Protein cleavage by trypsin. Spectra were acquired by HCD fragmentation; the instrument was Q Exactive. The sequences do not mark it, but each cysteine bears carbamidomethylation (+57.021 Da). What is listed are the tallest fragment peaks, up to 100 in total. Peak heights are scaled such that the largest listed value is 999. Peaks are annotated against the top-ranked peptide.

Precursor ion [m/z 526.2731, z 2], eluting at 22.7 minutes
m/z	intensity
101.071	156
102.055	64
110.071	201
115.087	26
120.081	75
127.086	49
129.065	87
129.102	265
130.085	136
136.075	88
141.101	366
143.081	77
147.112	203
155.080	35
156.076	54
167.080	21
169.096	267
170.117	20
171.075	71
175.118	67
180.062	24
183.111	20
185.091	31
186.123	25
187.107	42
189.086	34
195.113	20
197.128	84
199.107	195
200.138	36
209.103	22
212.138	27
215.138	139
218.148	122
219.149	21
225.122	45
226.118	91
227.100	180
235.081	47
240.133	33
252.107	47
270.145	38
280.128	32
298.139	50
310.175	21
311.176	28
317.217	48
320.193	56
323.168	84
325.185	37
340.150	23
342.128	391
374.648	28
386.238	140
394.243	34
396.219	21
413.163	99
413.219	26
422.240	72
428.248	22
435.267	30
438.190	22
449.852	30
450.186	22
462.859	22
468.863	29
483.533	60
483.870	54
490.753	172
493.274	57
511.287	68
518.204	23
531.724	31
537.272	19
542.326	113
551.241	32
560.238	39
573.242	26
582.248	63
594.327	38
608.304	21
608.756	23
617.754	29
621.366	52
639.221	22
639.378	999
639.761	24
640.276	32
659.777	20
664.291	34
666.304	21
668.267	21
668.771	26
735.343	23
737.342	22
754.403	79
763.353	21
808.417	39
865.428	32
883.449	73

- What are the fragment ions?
  101.071 -> Q immonium | 102.055 -> E immonium | 129.102 -> y1-H2O | 130.085 -> y1-NH3 | 141.101 -> a2 | 147.112 -> y1 | 169.096 -> b2 | 200.138 -> y2-H2O | 218.148 -> y2 | 270.145 -> a3 | 280.128 -> b3-H2O | 298.139 -> b3 | 317.217 -> y3 | 320.193 -> y6++ | 323.168 -> PPQ internal | 325.185 -> PQV internal | 342.128 -> PED internal | 396.219 -> PQVA internal | 413.163 -> b4 | 422.240 -> PPQV internal | 428.248 -> y4-NH3 | 490.753 -> y9++ | 493.274 -> PPQVA internal | 542.326 -> y5 | 639.378 -> y6 | 664.291 -> PEDPPQ internal | 754.403 -> y7 | 865.428 -> y8-H2O | 883.449 -> y8

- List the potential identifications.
  APEDPPQVAK
Certainty: confident, 99%

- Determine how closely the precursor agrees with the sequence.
  Taking 526.2746 as the calculated m/z, the error equals -2.8 ppm.

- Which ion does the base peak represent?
  That peak, m/z 639.378, is y6: the last 6 residues (PPQVAK), charge 1+.

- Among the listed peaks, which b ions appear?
  b2, b3 and b4.